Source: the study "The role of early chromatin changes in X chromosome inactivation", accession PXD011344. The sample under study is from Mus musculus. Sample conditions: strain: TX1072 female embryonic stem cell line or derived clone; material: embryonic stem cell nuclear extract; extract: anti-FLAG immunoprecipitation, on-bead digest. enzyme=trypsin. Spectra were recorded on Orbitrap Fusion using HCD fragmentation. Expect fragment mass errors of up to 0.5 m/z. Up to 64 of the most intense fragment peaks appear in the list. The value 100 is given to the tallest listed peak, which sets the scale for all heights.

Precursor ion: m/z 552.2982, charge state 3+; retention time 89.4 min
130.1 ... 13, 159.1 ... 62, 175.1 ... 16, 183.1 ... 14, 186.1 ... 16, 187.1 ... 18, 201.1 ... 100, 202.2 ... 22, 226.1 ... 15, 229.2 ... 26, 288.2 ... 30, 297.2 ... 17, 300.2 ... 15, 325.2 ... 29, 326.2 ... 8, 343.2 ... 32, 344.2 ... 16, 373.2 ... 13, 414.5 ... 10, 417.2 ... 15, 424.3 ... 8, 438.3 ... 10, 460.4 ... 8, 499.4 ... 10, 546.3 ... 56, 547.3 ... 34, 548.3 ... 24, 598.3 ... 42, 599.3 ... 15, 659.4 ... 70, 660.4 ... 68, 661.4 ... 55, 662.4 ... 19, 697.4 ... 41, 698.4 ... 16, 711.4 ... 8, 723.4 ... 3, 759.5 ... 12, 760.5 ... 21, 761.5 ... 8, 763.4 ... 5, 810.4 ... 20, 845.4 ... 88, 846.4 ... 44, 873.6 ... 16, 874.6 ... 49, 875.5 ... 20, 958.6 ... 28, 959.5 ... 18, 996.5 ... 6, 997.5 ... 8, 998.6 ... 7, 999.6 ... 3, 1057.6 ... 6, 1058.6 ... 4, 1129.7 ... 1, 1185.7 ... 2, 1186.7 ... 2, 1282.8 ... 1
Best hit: VTGDPGAVLWLEEIR
How sure: near certain
Chemical formula: C75H119N19O23 | Theoretical neutral mass: 1653.8726 Da | Mass error: +0.1 ppm | Bond coverage: 11 of 14 | Taxon: Mus musculus | Order not fixed by the main ion series: V1-T2, G3-D4, G6-A7
What each peak is:
130.1 ... 13 "unknown", 159.1 ... 62 "immonium W", 175.1 ... 16 "y(1)", 183.1 ... 14 "b(2)-H2O", 186.1 ... 16 "unknown", 187.1 ... 18 "b(4)^2", 201.1 ... 100 "b(2)", 202.2 ... 22 "unknown", 226.1 ... 15 "unknown", 229.2 ... 26 "unknown", 288.2 ... 30 "y(2)", 297.2 ... 17 "unknown", 300.2 ... 15 "unknown", 325.2 ... 29 "unknown", 326.2 ... 8 "unknown", 343.2 ... 32 "unknown", 344.2 ... 16 "unknown", 373.2 ... 13 "b(4)", 414.5 ... 10 "unknown", 417.2 ... 15 "y(3)", 424.3 ... 8 "unknown", 438.3 ... 10 "unknown", 460.4 ... 8 "unknown", 499.4 ... 10 "unknown", 546.3 ... 56 "y(4)", 547.3 ... 34 "unknown", 548.3 ... 24 "unknown", 598.3 ... 42 "b(7)", 599.3 ... 15 "b(7) M+1", 659.4 ... 70 "y(5)", 660.4 ... 68 "unknown", 661.4 ... 55 "unknown", 662.4 ... 19 "unknown", 697.4 ... 41 "b(8)", 698.4 ... 16 "b(8) M+1", 711.4 ... 8 "unknown", 723.4 ... 3 "unknown", 759.5 ... 12 "unknown", 760.5 ... 21 "unknown", 761.5 ... 8 "unknown", 763.4 ... 5 "unknown", 810.4 ... 20 "b(9)", 845.4 ... 88 "y(6)", 846.4 ... 44 "y(6) M+1", 873.6 ... 16 "unknown", 874.6 ... 49 "unknown", 875.5 ... 20 "unknown", 958.6 ... 28 "y(7)", 959.5 ... 18 "y(7) M+1", 996.5 ... 6 "b(10)", 997.5 ... 8 "unknown", 998.6 ... 7 "unknown", 999.6 ... 3 "unknown", 1057.6 ... 6 "y(8)", 1058.6 ... 4 "y(8) M+1", 1129.7 ... 1 "unknown", 1185.7 ... 2 "y(10)", 1186.7 ... 2 "y(10) M+1", 1282.8 ... 1 "y(11)"